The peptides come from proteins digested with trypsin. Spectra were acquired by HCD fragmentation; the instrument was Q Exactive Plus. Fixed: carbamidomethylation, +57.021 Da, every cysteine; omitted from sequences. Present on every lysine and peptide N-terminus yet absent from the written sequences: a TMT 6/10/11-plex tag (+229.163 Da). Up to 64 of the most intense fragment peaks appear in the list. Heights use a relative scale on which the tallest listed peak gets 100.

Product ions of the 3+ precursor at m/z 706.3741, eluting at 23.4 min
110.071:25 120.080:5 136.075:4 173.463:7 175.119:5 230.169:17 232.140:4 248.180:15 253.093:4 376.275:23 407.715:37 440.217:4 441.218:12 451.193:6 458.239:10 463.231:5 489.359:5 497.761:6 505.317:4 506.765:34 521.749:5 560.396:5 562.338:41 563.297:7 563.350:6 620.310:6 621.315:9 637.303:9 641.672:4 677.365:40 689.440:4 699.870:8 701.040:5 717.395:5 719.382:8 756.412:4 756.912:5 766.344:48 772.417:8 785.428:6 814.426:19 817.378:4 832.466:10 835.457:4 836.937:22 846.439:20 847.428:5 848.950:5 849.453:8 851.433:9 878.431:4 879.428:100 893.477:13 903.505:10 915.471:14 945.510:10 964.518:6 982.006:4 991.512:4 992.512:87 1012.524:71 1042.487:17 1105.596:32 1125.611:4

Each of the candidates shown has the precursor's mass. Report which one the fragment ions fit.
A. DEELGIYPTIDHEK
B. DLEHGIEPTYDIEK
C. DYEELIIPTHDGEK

Candidate C.

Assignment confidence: 0.99
Peak labels:
| m/z | ion |
|---|---|
| 110.071 | Imm-H |
| 136.075 | Imm-Y |
| 230.169 | tag ion |
| 253.093 | internal HD |
| 376.275 | y1+ |
| 407.715 | y5++ |
| 451.193 | internal PTHD |
| 458.239 | y6++ |
| 497.761 | y7-H2O++ |
| 505.317 | y2+ |
| 506.765 | y7++ |
| 562.338 | y3+ |
| 637.303 | b3+ |
| 677.365 | y4+ |
| 766.344 | b4+ |
| 814.426 | y5+ |
| 851.433 | a5+ |
| 879.428 | b5+ |
| 915.471 | y6+ |
| 964.518 | a6+ |
| 992.512 | b6+ |
| 1012.524 | y7+ |
| 1105.596 | b7+ |
| 1125.611 | y8+ |